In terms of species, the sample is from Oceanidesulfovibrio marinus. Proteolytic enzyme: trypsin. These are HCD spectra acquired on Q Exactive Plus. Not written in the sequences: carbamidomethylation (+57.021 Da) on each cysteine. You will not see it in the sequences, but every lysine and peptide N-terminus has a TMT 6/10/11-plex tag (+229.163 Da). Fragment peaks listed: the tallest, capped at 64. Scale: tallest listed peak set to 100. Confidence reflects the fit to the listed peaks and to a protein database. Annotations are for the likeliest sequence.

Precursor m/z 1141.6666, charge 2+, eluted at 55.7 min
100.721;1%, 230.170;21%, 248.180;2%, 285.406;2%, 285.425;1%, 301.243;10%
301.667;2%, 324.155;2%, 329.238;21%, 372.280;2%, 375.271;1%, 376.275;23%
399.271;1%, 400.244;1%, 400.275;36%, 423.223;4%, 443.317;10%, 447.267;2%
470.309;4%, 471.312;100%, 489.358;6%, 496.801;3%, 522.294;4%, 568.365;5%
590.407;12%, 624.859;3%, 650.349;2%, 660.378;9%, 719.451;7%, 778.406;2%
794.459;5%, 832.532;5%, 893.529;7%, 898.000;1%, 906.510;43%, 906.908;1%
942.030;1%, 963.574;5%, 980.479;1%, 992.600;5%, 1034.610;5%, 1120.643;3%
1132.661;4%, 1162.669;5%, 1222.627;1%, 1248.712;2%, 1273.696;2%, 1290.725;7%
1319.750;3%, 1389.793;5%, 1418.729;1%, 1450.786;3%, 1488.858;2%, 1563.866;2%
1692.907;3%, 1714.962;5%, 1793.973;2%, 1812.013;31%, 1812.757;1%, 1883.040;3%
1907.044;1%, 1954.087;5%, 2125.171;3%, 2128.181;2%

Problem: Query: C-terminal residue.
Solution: K, that is, lysine.

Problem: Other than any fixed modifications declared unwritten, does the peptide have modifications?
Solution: Negative.

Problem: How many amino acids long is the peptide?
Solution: 17 residues long.

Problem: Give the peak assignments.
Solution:
| m/z | ion |
|---|---|
| 376.275 | y1 |
| 489.358 | y2 |
| 590.407 | y3 |
| 719.451 | y4 |
| 832.532 | y5 |
| 963.574 | y6 |
| 1034.610 | y7 |
| 1162.669 | y8 |
| 1290.725 | y9 |
| 1389.793 | y10 |
| 1488.858 | y11 |
| 1714.962 | y13 |
| 1812.013 | y14 |
| 906.510 | y14 2+ |
| 1883.040 | y15 |
| 942.030 | y15 2+ |
| 1954.087 | y16 |
| 329.238 | b1 |
| 400.275 | b2 |
| 471.312 | b3 |
| 568.365 | b4 |
| 794.459 | b6 |
| 893.529 | b7 |
| 992.600 | b8 |
| 1248.712 | b10 |
| 1319.750 | b11 |
| 1450.786 | b12 |
| 1563.866 | b13 |
| 1692.907 | b14 |
| 1793.973 | b15 |
| 1907.044 | b16 |
| 1273.696 | y9-NH3 |
| 898.000 | y14-NH3 2+ |
| 301.243 | a1 |
| 372.280 | a2 |
| 443.317 | a3 |
| 1132.661 | p-H2O 2+ |
| 324.155 | int. PPE |
| 423.223 | int. PPEV |
| 522.294 | int. PPEVV |
| 650.349 | int. PPEVVQ |
| 230.170 | cleaved tag |

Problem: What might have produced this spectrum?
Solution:
1) VAAPPEVVQQAMLETIK (0.99)

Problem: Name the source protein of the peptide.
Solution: Helix-turn-helix transcriptional regulator (E8L03_15300, A0ABX6NKI8), residues 118 to 134.

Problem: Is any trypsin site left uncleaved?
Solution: No, none.